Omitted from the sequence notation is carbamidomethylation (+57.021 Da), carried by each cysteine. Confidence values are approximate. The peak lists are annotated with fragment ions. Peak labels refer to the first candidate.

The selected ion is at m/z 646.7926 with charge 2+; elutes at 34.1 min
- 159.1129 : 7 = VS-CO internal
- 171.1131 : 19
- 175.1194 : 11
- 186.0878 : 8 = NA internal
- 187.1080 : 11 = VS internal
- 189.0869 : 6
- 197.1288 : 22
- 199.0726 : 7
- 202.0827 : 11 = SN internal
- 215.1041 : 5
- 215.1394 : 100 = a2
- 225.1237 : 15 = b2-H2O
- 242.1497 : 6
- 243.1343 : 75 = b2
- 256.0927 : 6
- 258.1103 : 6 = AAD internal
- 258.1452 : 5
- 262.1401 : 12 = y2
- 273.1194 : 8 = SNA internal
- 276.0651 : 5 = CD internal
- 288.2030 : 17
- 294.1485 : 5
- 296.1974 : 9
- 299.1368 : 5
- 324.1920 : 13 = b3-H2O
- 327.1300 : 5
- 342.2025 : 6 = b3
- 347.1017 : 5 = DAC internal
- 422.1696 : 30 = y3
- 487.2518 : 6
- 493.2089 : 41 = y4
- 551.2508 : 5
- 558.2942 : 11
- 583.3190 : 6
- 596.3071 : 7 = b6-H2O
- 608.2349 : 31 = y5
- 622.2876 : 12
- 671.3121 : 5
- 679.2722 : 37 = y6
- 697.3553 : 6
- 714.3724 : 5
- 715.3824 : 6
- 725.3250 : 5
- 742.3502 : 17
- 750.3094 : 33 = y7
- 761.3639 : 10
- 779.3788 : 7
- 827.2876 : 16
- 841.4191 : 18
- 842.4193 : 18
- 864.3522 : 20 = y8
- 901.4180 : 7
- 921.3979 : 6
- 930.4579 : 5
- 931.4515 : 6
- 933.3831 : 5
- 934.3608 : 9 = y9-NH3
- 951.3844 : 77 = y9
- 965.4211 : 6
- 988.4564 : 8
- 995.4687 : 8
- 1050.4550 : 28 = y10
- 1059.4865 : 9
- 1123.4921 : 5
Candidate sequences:
  ELVSNAADACDK (0.99)
Molecular formula: C51H85N15O22S
Precursor error: -0.6 ppm
Matched intensity: 63%
Bonds covered: 9 of 11
Measured neutral mass: 1291.571 Da
Order not shown by the fragments: E1-L2, D11-K12

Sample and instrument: Digestion of the proteins employed trypsin. The mass spectrometer used for acquisition was Q Exactive.